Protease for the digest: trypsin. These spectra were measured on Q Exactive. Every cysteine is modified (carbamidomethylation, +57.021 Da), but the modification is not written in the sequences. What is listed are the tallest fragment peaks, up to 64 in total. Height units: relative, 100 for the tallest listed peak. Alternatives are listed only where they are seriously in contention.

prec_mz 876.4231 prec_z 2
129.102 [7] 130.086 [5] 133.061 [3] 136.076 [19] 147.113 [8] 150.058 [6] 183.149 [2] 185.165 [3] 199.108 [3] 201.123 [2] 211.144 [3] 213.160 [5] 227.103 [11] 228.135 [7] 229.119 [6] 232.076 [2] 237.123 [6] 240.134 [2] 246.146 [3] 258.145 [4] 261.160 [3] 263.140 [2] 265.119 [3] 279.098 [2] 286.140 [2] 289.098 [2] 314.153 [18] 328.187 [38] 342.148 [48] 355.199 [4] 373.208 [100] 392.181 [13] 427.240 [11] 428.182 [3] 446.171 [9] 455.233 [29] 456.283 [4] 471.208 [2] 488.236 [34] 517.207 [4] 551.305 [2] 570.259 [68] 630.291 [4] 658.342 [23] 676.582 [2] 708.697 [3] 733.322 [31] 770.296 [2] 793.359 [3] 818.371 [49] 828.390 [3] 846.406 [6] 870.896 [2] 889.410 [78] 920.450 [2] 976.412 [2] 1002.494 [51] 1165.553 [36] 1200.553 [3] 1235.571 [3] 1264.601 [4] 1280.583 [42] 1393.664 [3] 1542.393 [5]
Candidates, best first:
- QMVLDYLACGIDPEK (prob. 98%)
Molecular formula: C76H122N18O25S2; Monoisotopic mass: 1750.8270 Da; Precursor mass error: +2.7 ppm; Intensity explained: 87%; Bond coverage: 10 of 14; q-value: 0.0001; Source protein: Tryptophan--tRNA ligase (trpS, A0A0B7GX31); Position in protein: 65-79
Interpreted peaks:
129.10 → y1-18
130.09 → y1-17
136.08 → Y immonium
147.11 → y1
185.17 → int. VL-28
199.11 → int. PE-28
201.12 → int. LD-28
213.16 → int. VL
227.10 → int. PE
229.12 → int. LD
232.08 → int. AC
258.15 → y2-18
279.10 → int. DY
286.14 → int. GID
289.10 → int. ACG
328.19 → int. VLD
342.15 → b3-17
355.20 → y3-18
373.21 → y3
392.18 → int. LDY
446.17 → int. CGID
455.23 → b4-17
471.21 → y4-17
488.24 → y4
570.26 → b5-17
658.34 → y6
733.32 → b6-17
818.37 → y7
846.41 → b7-17
889.41 → y8
1002.49 → y9
1165.55 → y10
1264.60 → b11
1280.58 → y11
1393.66 → y12